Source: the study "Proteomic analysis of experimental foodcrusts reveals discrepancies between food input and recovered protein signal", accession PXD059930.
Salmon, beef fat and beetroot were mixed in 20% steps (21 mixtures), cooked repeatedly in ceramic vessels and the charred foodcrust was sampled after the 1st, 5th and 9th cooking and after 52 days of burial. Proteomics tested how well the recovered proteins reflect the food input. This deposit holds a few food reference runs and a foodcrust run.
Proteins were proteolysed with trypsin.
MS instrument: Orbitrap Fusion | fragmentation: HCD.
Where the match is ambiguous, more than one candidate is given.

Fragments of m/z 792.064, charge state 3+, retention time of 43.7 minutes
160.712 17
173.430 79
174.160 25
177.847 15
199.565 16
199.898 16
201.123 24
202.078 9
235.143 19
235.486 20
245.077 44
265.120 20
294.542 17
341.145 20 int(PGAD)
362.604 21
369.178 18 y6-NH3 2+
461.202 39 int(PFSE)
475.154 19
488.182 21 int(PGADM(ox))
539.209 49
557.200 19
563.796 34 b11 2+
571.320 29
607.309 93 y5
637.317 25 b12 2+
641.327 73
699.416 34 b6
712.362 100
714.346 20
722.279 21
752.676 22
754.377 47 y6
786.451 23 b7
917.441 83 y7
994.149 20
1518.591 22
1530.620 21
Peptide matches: {"PKFNIVSPGADM(ox)AIYFPFSEK": 0.65, "PKFNIVSP(ox)GADMAIYFPFSEK": 0.25}